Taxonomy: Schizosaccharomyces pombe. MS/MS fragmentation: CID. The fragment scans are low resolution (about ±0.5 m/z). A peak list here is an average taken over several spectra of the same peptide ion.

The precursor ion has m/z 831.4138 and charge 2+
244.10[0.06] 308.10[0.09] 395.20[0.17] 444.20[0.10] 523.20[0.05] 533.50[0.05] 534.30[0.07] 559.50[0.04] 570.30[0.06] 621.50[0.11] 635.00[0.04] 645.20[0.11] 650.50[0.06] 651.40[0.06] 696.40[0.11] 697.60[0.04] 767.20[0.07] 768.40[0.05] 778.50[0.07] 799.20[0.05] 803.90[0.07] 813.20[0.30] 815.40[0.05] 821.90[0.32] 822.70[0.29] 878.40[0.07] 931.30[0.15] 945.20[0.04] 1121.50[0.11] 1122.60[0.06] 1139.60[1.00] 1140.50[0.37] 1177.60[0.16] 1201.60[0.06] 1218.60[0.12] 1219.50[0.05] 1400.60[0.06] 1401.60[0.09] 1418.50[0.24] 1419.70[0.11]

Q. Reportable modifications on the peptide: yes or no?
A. Yes, the peptide has carbamidomethylation on C1.

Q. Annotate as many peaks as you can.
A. [(244.10, "y2"), (444.20, "y4"), (559.50, "y5"), (1139.60, "y11"), (570.30, "y11^2"), (308.10, "b2"), (395.20, "b3"), (523.20, "b4"), (1218.60, "b11"), (1418.50, "b13"), (1121.50, "y11-H2O"), (815.40, "b7-NH3"), (1201.60, "b11-NH3"), (1400.60, "b13-H2O"), (1401.60, "b13-NH3"), (1140.50, "y11+i"), (1219.50, "b11+i"), (1419.70, "b13+i")]

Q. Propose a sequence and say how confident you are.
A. C[Carbamidomethyl]FSKPPDSALDTVPK
Probability: 99%

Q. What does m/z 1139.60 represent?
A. At m/z 1139.60 the ion is y11, which denotes the last 11 residues (PPDSALDTVPK), charge 1+.

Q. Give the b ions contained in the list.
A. b2, b3, b4, b11 and b13.